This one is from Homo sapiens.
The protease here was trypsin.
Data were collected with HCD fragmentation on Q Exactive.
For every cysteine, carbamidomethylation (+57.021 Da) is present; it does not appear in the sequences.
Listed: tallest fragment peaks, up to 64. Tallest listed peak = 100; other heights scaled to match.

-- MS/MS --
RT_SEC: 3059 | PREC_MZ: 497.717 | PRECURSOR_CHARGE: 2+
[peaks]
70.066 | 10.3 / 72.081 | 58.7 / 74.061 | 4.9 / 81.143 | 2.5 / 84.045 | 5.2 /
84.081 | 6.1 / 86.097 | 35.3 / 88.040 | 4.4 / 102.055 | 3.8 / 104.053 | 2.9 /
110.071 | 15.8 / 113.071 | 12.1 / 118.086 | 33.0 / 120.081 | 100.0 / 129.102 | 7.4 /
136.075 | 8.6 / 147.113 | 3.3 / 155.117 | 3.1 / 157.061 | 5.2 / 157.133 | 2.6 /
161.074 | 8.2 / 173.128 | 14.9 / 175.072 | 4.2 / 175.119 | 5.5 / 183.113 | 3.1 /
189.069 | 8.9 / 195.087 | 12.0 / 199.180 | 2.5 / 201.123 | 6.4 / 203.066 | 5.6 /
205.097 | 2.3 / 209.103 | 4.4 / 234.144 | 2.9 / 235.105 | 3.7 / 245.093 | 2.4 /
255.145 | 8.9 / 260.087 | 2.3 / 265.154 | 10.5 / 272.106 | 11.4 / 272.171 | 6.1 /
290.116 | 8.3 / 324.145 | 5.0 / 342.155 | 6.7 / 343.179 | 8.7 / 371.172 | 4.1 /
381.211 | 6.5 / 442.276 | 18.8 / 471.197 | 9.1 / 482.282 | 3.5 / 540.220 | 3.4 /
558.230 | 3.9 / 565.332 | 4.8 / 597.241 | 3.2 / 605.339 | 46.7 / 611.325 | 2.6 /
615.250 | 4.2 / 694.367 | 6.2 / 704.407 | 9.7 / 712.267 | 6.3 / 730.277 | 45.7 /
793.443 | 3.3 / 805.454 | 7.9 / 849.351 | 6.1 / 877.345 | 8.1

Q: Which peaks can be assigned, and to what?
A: 72.081 [imm. V] | 84.045 [imm. E-H2O] | 88.040 [imm. D] | 102.055 [imm. E] | 110.071 [imm. H] | 118.086 [y1] | 120.081 [imm. F] | 195.087 [b2] | 205.097 [GF internal] | 260.087 [SGD internal] | 265.154 [y2] | 324.145 [b3-H2O] | 342.155 [b3] | 471.197 [b4] | 540.220 [b5-H2O] | 558.230 [b5] | 597.241 [b6-H2O] | 615.250 [b6] | 712.267 [b7-H2O] | 730.277 [b7] | 849.351 [a8] | 877.345 [b8]

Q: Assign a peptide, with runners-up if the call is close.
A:
1) HGFESGDFV [99%]

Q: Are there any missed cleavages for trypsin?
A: No missed cleavages.

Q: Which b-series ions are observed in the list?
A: b2, b3, b4, b5, b6, b7 and b8.

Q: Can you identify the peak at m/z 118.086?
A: The peak at m/z 118.086 comes from y1, that is, the last residue (V), charge 1+.